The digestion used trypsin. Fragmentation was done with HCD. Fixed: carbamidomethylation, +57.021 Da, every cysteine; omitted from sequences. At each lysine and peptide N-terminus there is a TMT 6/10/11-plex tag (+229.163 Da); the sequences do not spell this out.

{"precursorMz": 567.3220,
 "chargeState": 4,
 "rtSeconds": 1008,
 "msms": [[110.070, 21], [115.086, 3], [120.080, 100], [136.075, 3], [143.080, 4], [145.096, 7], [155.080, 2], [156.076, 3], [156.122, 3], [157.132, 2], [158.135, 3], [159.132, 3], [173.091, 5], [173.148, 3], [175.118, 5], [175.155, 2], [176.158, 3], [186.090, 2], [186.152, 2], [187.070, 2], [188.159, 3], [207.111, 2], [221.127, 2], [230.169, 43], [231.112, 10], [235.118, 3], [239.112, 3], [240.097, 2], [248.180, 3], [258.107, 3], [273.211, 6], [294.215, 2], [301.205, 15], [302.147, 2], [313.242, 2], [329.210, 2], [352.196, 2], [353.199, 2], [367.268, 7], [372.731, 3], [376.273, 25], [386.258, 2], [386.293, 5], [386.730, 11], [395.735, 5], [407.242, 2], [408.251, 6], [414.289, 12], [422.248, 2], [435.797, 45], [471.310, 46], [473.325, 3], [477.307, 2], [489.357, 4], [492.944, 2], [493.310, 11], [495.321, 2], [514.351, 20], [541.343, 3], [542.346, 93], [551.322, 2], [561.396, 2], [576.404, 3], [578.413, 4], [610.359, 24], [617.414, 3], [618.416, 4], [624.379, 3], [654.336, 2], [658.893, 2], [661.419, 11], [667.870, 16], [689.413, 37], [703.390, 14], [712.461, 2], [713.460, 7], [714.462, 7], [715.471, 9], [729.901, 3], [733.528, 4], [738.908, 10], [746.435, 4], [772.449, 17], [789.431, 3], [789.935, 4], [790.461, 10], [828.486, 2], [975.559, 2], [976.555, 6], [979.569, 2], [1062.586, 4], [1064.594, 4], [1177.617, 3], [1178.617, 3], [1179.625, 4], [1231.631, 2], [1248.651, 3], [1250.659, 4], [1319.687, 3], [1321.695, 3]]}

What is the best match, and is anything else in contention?
* AIGAFTAADSFDHKK - 99%

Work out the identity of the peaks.
376.273 is y1, 733.528 is y2, 367.268 is y2++, 435.797 is y3++, 493.310 is y4++, 329.210 is y4+++, 610.359 is y6++, 407.242 is y6+++, 667.870 is y7++, 703.390 is y8++, 738.908 is y9++, 492.944 is y9+++, 789.431 is y10++, 301.205 is b1, 414.289 is b2, 471.310 is b3, 542.346 is b4, 689.413 is b5, 790.461 is b6, 729.901 is y9-H2O++, 772.449 is b6-H2O, 273.211 is a1, 386.293 is a2, 514.351 is a4, 661.419 is a5, 115.086 is internal AA-CO, 143.080 is internal AA, 145.096 is internal TA-CO, 155.080 is internal TA-H2O, 173.091 is internal TA, 187.070 is internal AD, 258.107 is internal AAD, 495.321 is internal HK, 110.070 is imm H, 120.080 is imm F, 230.169 is tag ion, 789.935 is y10++ M+1